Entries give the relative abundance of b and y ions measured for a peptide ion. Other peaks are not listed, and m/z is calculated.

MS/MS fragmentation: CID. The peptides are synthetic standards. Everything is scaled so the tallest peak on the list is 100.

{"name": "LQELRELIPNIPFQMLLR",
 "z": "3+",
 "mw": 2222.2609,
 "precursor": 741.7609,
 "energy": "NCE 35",
 "ms2": [[242.150, 1, "b2"], [401.287, 1, "y3"], [441.756, 3, "b7^2"], [452.757, 9, "y7^2"], [484.277, 8, "b4"], [498.298, 14, "b8^2"], [509.299, 4, "y8^2"], [532.328, 2, "y4"], [546.824, 2, "b9^2"], [603.846, 10, "b10^2"], [614.847, 100, "y10^2"], [640.378, 2, "b5"], [660.386, 38, "y5"], [671.389, 8, "y11^2"], [708.914, 2, "b12^2"], [769.420, 1, "b6"], [807.455, 2, "y6"], [870.503, 2, "y14^2"], [882.504, 9, "b7"], [904.507, 39, "y7"], [911.998, 4, "b15^2"], [927.045, 2, "y15^2"], [968.540, 2, "b16^2"], [991.566, 9, "y16^2"], [995.588, 50, "b8"], [1017.591, 2, "y8"], [1025.082, 3, "b17^2"], [1131.634, 1, "y9"], [1206.684, 2, "b10"], [1228.687, 14, "y10"], [1319.768, 5, "b11"]]}

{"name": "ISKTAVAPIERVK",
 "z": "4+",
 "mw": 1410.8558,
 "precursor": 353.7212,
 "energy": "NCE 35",
 "ms2": [[247.825, 4, "y6^3"], [271.504, 2, "y7^3"], [300.689, 2, "b6^2"], [304.527, 1, "y8^3"], [322.708, 1, "y5^2"], [336.208, 2, "b7^2"], [371.235, 25, "y6^2"], [404.587, 5, "y11^3"], [406.753, 12, "y7^2"], [433.598, 100, "y12^3"], [456.287, 5, "y8^2"], [491.806, 3, "y9^2"], [501.303, 1, "b5"], [531.325, 2, "y4"], [542.330, 8, "y10^2"]]}

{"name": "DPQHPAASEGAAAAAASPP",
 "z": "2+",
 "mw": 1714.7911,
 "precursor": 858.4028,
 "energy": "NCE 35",
 "ms2": [[300.155, 6, "y3"], [341.146, 1, "b3"], [371.193, 2, "y4"], [513.267, 3, "y6"], [531.236, 1, "b11^2"], [575.257, 2, "b5"], [584.304, 4, "y7"], [602.273, 4, "b13^2"], [646.294, 1, "b6"], [655.341, 5, "y8"], [673.310, 7, "b15^2"], [708.829, 16, "b16^2"], [717.331, 8, "b7"], [726.378, 5, "y9"], [752.363, 66, "y17^2"], [783.400, 14, "y10"], [800.889, 32, "y18^2"], [804.363, 5, "b8"], [912.442, 2, "y11"], [933.406, 1, "b9"], [999.474, 4, "y12"], [1061.465, 3, "b11"], [1132.502, 3, "b12"], [1141.548, 3, "y14"], [1203.539, 8, "b13"], [1238.601, 2, "y15"], [1274.576, 9, "b14"], [1345.613, 3, "b15"], [1416.650, 16, "b16"], [1503.682, 100, "b17"]]}

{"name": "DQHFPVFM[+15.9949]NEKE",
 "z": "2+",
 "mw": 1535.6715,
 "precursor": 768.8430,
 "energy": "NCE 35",
 "ms2": [[276.155, 3, "y2"], [362.674, 11, "b6^2"], [381.152, 20, "b3"], [509.726, 2, "b8^2"], [519.241, 4, "y4"], [528.220, 29, "b4"], [578.771, 2, "y9^2"], [631.269, 3, "b10^2"], [647.300, 38, "y10^2"], [666.276, 7, "y5"], [695.316, 6, "b11^2"], [711.330, 27, "y11^2"], [724.341, 10, "b6"], [813.345, 11, "y6"], [871.410, 4, "b7"], [912.413, 1, "y7"], [1009.466, 100, "y8"], [1018.445, 6, "b8"], [1132.488, 2, "b9"], [1156.534, 23, "y9"], [1261.531, 12, "b10"], [1293.593, 3, "y10"]]}

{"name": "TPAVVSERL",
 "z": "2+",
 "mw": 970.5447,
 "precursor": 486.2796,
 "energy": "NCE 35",
 "ms2": [[199.108, 14, "b2"], [270.145, 26, "b3"], [288.203, 2, "y2"], [351.711, 2, "y6^2"], [369.213, 40, "b4"], [387.229, 2, "y7^2"], [417.246, 7, "y3"], [420.732, 17, "b8^2"], [435.756, 36, "y8^2"], [468.282, 17, "b5"], [504.278, 43, "y4"], [555.314, 2, "b6"], [603.346, 100, "y5"], [684.356, 1, "b7"], [702.414, 22, "y6"], [773.452, 26, "y7"]]}

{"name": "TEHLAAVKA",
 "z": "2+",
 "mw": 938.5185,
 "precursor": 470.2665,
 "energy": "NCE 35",
 "ms2": [[218.150, 15, "y2"], [231.098, 7, "b2"], [317.218, 5, "y3"], [355.221, 100, "y7^2"], [368.156, 29, "b3"], [388.255, 14, "y4"], [419.743, 5, "y8^2"], [425.743, 12, "b8^2"], [459.293, 23, "y5"], [481.241, 8, "b4"], [552.278, 7, "b5"], [572.377, 21, "y6"], [623.315, 14, "b6"], [709.436, 22, "y7"], [722.383, 61, "b7"]]}

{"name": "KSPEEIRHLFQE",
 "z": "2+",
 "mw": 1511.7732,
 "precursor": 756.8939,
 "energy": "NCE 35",
 "ms2": [[276.119, 8, "y2"], [420.732, 2, "b7^2"], [423.187, 8, "y3"], [442.230, 1, "b4"], [536.271, 5, "y4"], [545.804, 4, "b9^2"], [571.272, 2, "b5"], [600.804, 2, "y9^2"], [619.338, 23, "b10^2"], [649.330, 100, "y10^2"], [673.330, 8, "y5"], [683.367, 54, "b11^2"], [684.356, 11, "b6"], [692.846, 79, "y11^2"], [829.432, 14, "y6"], [840.457, 8, "b7"], [942.516, 14, "y7"], [977.516, 5, "b8"], [1071.558, 12, "y8"], [1090.600, 17, "b9"], [1200.601, 3, "y9"], [1237.669, 11, "b10"], [1297.654, 28, "y10"], [1384.686, 7, "y11"]]}

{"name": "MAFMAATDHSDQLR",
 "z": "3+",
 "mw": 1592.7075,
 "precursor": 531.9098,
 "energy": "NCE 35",
 "ms2": [[175.119, 4, "y1"], [203.085, 7, "b2"], [350.153, 7, "b3"], [481.194, 2, "b4"], [486.231, 3, "y8^2"], [488.704, 1, "b9^2"], [521.749, 10, "y9^2"], [557.268, 18, "y10^2"], [623.268, 24, "b6"], [696.322, 100, "y12^2"], [731.841, 41, "y13^2"]]}

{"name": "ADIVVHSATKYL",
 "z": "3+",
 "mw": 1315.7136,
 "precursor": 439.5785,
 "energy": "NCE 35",
 "ms2": [[187.071, 14, "b2"], [295.165, 2, "y2"], [300.155, 9, "b3"], [318.179, 1, "b6^2"], [397.214, 3, "b8^2"], [399.224, 5, "b4"], [410.222, 7, "y7^2"], [423.260, 2, "y3"], [459.756, 36, "y8^2"], [509.290, 48, "y9^2"], [524.308, 3, "y4"], [565.832, 100, "y10^2"], [593.317, 3, "b11^2"], [623.346, 22, "y11^2"], [682.377, 3, "y6"]]}